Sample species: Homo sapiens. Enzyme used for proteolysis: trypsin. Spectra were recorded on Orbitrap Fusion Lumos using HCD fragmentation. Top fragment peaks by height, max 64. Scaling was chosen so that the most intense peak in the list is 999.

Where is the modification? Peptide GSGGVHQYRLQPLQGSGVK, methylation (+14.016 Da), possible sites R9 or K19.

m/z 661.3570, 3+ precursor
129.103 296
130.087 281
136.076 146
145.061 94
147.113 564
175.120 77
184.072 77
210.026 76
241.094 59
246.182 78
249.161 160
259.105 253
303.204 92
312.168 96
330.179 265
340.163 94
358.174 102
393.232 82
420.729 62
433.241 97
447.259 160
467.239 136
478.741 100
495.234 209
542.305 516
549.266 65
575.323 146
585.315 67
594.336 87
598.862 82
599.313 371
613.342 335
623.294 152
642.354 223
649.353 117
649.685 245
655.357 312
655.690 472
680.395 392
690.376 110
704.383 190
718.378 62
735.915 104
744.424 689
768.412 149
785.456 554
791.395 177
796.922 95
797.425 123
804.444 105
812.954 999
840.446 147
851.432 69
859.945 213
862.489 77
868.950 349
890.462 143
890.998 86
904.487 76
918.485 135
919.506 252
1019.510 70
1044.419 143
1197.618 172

The assignment to R9 agrees with y1 at 147.113, b11++ at 599.313 and y8 at 785.456, while the assignment to K19 does not. The site is R9, that is, GSGGVHQYR[Methyl]LQPLQGSGVK.

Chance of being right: 0.90
Assigned peaks: y1-H2O = 129.103, y1-NH3 = 130.087, Y immonium = 136.076, b2 = 145.061, y1 = 147.113, b3-H2O = 184.072, b4-H2O = 241.094, y2 = 246.182, b4 = 259.105, y3 = 303.204, a5 = 330.179, b5-H2O = 340.163, b5 = 358.174, y8++ = 393.232, y5 = 447.259, a6 = 467.239, b9++ = 478.741, b6 = 495.234, y6 = 575.323, y16+++ = 594.336, y11++ = 598.862, b11++ = 599.313, y17+++ = 613.342, b7 = 623.294, y18+++ = 642.354, p-H2O+++ = 655.357, p-NH3+++ = 655.690, y12++ = 680.395, b13++ = 704.383, y13-NH3++ = 735.915, y13++ = 744.424, b14++ = 768.412, y8 = 785.456, b15++ = 796.922, b15++ isotope = 797.425, y14-NH3++ = 804.444, y14++ = 812.954, b16++ = 840.446, b17-H2O++ = 859.945, y15++ = 862.489, b17++ = 868.950, y16++ = 890.998, b18++ = 918.485, y17++ = 919.506, b11 = 1197.618